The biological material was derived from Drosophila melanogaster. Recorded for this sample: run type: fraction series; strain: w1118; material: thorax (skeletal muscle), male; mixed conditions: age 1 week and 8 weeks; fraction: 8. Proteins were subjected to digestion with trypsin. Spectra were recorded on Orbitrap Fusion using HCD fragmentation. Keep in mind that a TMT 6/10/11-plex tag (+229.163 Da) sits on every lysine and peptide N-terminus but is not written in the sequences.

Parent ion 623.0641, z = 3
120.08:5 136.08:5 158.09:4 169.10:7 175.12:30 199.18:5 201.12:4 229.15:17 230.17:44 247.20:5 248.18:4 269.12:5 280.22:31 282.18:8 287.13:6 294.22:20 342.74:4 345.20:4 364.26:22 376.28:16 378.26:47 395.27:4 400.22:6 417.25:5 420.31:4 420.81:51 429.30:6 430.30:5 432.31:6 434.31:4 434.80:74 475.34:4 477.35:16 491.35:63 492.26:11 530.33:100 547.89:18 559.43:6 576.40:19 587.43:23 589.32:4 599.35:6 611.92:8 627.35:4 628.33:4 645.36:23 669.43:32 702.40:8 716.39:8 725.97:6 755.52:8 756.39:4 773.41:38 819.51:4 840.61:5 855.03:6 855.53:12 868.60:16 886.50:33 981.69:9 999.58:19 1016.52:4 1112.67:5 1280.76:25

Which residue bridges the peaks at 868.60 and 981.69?
A residue mass of 113.08, that of leucine or isoleucine (L/I), matches the observed gap of 113.09.

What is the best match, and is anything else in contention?
KPAIIIGADLLER
How sure: high

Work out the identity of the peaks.
158.09: y1-NH3
169.10: internal-PA
175.12: y1
230.17: intact tag
282.18: internal-PAI
287.13: y2-NH3
294.22: b1 2+
342.74: b2 2+
378.26: b3 2+
395.27: internal-PAII
400.22: y3-NH3
417.25: y3
434.80: b4 2+
491.35: b5 2+
530.33: y4
547.89: b6 2+
559.43: a1
576.40: b7 2+
587.43: b1
611.92: b8 2+
627.35: y5-H2O
628.33: y5-NH3
645.36: y5
669.43: b9 2+
716.39: y6
725.97: b10 2+
755.52: b3
756.39: y7-NH3
773.41: y7
840.61: a4
868.60: b4
886.50: y8
981.69: b5
999.58: y9
1112.67: y10
1280.76: y12

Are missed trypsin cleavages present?
There are none.